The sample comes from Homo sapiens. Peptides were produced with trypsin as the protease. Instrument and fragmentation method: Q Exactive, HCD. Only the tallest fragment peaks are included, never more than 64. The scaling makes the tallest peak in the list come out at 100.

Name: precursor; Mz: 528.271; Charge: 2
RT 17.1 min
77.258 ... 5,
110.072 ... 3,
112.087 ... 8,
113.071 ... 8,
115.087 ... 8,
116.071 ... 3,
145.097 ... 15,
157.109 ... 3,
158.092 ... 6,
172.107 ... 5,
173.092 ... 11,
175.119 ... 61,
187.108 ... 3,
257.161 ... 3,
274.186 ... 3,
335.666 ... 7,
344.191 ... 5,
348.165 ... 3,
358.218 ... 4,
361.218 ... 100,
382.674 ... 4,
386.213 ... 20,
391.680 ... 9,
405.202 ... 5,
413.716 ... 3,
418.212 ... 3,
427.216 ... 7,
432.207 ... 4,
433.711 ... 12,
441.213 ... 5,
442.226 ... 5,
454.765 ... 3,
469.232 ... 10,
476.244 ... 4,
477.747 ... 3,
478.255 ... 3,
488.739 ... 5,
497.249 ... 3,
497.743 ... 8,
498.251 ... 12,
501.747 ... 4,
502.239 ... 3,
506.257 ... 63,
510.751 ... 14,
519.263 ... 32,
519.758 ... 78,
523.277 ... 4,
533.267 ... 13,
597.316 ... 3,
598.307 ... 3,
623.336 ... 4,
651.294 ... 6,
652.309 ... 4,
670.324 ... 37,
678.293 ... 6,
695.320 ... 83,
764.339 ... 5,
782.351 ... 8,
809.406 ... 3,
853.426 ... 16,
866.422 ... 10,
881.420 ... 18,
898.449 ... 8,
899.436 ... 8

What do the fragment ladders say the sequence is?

The precursor at m/z 528.271, charge 2+, has a neutral mass of 1054.527 Da.

y series read C-terminus first; origin at water plus a proton (19.018):
y1 175.119: +156.101 = R
y2 274.186: +99.067 = V
y3 361.218: +87.032 = S
y4 476.244: +115.026 = D
y5 533.267: +57.023 = G
y6 670.324: +137.057 = H
What is left from the last y ion to MH+: 385.21 = residues left unassigned

Series: b; read from: N-terminus; start: a proton (1.007):
b2 173.092: +172.085 = possibly A + T (order not shown)
b4 386.213: +213.121 = possibly G + R, or N + V (order not shown)
b5 523.277: +137.064 = H
b7 695.320: +172.043 = possibly D + G (order not shown)
b8 782.351: +87.031 = S
b9 881.420: +99.069 = V
Going from the last b ion to the whole peptide (MH+ minus water): 156.10 = R

Partial sequence: (172.085 Da)(213.121 Da)HGDSVR.

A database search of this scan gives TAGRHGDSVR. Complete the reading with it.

172.085 = TA (calculated 172.085)
213.121 = GR (calculated 213.123)
Peptide mass: 1054.527 Da (calculated).

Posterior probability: 99%
Labelled peaks: 110.072 immonium H | 112.087 immonium R-NH3 | 145.097 a2 | 157.109 y1-H2O | 158.092 y1-NH3 | 173.092 b2 | 175.119 y1 | 187.108 int SV | 257.161 y2-NH3 | 274.186 y2 | 335.666 y6(2+) | 344.191 y3-NH3 | 348.165 b7(2+) | 358.218 a4 | 361.218 y3 | 382.674 b8-H2O(2+) | 386.213 b4 | 391.680 b8(2+) | 405.202 y7-NH3(2+) | 413.716 y7(2+) | 432.207 b9-H2O(2+) | 433.711 y8-NH3(2+) | 441.213 b9(2+) | 442.226 y8(2+) | 469.232 y9-NH3(2+) | 476.244 y4 | 477.747 y9(2+) | 519.263 parent-H2O(2+) | 519.758 parent-NH3(2+) | 523.277 b5 | 533.267 y5 | 652.309 y6-H2O | 670.324 y6 | 678.293 b7-NH3 | 695.320 b7 | 764.339 b8-H2O | 782.351 b8 | 809.406 y7-NH3 | 853.426 a9 | 866.422 y8-NH3 | 881.420 b9